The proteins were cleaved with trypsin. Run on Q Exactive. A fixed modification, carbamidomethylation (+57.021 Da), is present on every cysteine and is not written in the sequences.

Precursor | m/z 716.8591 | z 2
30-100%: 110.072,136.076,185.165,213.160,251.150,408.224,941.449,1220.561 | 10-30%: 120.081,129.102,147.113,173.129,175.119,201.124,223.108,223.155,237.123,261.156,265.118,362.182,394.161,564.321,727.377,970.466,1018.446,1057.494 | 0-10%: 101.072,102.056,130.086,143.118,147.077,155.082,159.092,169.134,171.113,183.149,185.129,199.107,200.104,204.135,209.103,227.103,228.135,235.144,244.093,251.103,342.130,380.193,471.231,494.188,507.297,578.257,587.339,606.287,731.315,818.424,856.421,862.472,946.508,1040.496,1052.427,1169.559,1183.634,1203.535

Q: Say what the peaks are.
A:
147.113 y(1)
204.135 y(2)
261.156 y(3)
408.224 y(4)
507.297 y(5)
564.321 y(6)
727.377 y(7)
856.421 y(8)
970.466 y(9)
1057.494 y(10)
1220.561 y(11)
213.160 b(2)
129.102 y(1)-H2O
130.086 y(1)-NH3
1203.535 y(11)-NH3
185.165 a(2)
223.108 int(YS-CO)
244.093 int(NE)
251.103 int(YS)
494.188 int(YSNE)
102.056 imm(E)
120.081 imm(F)
136.076 imm(Y)

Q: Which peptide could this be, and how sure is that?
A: LVYSNEYGVFGGK (secure, 99%)

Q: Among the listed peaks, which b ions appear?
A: b2.

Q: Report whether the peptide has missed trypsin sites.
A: Zero missed sites.

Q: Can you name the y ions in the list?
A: y1, y2, y3, y4, y5, y6, y7, y8, y9, y10 and y11.

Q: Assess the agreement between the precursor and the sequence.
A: Expected m/z 716.8590; deviation +0.2 ppm.